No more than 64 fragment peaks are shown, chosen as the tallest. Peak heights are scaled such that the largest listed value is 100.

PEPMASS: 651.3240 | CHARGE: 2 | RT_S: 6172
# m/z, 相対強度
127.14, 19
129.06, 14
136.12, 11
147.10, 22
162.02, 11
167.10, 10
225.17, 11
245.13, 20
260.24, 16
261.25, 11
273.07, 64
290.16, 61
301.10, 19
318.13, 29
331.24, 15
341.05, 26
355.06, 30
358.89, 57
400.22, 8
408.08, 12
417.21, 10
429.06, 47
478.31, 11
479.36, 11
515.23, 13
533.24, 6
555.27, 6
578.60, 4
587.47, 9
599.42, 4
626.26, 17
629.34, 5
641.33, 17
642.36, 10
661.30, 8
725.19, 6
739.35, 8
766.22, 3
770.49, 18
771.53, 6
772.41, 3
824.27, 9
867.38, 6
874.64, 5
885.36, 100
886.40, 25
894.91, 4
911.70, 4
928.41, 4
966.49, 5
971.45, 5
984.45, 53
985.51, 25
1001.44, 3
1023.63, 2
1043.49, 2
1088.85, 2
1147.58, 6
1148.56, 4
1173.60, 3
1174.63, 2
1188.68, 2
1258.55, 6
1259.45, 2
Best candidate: (+26.02)-QYVDEYFAIK
Posterior probability: 80%
Competing matches: other (20%)
Marked peaks: 147.10: y1, 260.24: y2, 331.24: y3, 478.31: y4, 641.33: y5, 770.49: y6, 885.36: y7, 984.45: y8, 1147.58: y9, 318.13: b2, 417.21: b3, 661.30: b5, 824.27: b6, 971.45: b7, 129.06: y1-H2O, 867.38: y7-H2O, 966.49: y8-H2O, 301.10: b2-NH3, 400.22: b3-NH3, 515.23: b4-NH3, 127.14: a1, 290.16: a2, 136.12: immonium Y, 771.53: y6 isotope, 886.40: y7 isotope, 985.51: y8 isotope, 1148.56: y9 isotope

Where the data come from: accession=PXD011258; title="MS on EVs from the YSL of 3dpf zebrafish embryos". The sample was obtained from Danio rerio. The sample: material: extracellular vesicles. Protease: trypsin. Mass spectrometer LTQ Orbitrap, fragmentation HCD. Fragment masses are of low resolution, good to about 0.5 m/z.